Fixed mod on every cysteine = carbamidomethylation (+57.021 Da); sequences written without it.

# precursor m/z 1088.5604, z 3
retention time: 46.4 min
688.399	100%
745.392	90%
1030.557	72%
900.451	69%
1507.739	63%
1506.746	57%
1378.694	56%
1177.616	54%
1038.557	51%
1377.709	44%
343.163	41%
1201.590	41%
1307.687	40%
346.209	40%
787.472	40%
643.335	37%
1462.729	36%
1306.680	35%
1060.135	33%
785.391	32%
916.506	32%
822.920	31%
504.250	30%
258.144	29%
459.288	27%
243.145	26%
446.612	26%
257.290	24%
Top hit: NKPLYEPPVYTLNDIEAEFNEVTQLAQK
Confidence: firm
Competing matches: none in contention
Chemical formula: C148H227N35O48
Error: +6.0 ppm
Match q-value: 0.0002
Precursor neutral mass: 3262.659 Da
Order not shown by the fragments: N1-K2, L4-E6, P7-V9, Y10-D14, T23-Q24, A26-K28
Fragment annotation: 688.399 is y6; 745.392 is b6; 1030.557 is y9; 1507.739 is y13 13C; 1506.746 is y13; 1177.616 is y10; 1038.557 is b9; 1377.709 is y12; 343.163 is int. LND; 1307.687 is y11 13C; 346.209 is y3; 787.472 is y7; 643.335 is b11-NH3++; 1462.729 is y25++; 1306.680 is y11; 916.506 is y8; 822.920 is b14++; 258.144 is y2-NH3; 459.288 is y4; 243.145 is b2

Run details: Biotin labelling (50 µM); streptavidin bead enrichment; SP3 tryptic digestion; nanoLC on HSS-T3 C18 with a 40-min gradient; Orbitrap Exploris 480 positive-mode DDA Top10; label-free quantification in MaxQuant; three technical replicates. The sample: organism: Plasmodium falciparum; strain: NF54; extract: streptavidin pull-down of biotinylated proteins; method: nanoLC-MS/MS Orbitrap Exploris 480 DDA positive mode. Protease: trypsin. Fragment ions were generated by HCD.